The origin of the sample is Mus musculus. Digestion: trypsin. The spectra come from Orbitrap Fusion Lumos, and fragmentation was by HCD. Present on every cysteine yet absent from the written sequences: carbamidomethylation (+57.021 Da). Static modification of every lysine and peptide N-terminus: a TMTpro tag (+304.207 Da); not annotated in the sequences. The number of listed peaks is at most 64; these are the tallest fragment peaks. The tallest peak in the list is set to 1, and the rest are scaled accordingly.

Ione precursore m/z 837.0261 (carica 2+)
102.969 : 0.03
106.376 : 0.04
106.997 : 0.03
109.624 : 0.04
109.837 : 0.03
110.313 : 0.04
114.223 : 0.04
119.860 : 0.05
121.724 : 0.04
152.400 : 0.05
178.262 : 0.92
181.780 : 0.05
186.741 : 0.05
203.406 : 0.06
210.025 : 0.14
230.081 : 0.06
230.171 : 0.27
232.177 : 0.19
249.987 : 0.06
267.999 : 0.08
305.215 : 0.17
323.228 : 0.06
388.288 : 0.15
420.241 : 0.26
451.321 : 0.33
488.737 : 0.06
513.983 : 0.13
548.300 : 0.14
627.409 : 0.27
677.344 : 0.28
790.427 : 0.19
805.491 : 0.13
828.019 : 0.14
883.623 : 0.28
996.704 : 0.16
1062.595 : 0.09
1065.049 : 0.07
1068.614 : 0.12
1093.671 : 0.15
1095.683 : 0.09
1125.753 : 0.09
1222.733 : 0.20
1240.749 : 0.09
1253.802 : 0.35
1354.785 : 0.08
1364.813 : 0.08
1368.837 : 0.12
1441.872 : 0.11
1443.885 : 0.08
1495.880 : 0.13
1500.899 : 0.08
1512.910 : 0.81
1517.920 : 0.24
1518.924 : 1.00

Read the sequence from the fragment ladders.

Precursor at m/z 837.0261 and 2+, hence neutral mass 1672.038 Da.

y ladder as read from the C-terminus, with water plus a proton (19.018) as the base:
y1 451.321: +432.303 = K(+304.21)
y2 883.623: +432.302 = K(+304.21)
y3 996.704: +113.081 = L/I
y4 1125.753: +129.049 = E
y ion 1253.802: +128.049 = a mass that would fit Q, or A + G
Remaining mass between the last y ion and MH+: 419.24 = D with the terminal +304.21

b ladder as read from the N-terminus, with a proton (1.007) as the base:
b1 420.241: +419.234 = D with the terminal +304.21
b ion 548.300: +128.059 = a mass that would fit Q, or A + G
b ion 677.344: +129.044 = E
b ion 790.427: +113.083 = L/I
b ion 1222.733: +432.306 = K(+304.21)
From the last b ion to the whole peptide (MH+ - H2O): 432.30 = K(+304.21)

What the steps support is D{128.059}ELKK; they leave the rest open. Mass does not tell L from I, so L stands for either.

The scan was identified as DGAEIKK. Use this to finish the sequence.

128.059: GA, 128.059 by calculation
Total: 1672.034 Da calculated, 1672.038 Da from the precursor.

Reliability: 95%
Peak annotations: y6 = 1253.802, y1 = 451.321, y2 = 883.623, b4 = 677.344, y6 2+ = 627.409, b1 = 420.241, b6 = 1222.733, b5 = 790.427, whole tag = 305.215, y3 = 996.704, prec-H2O 2+ = 828.019, b3 = 548.300, y4 = 1125.753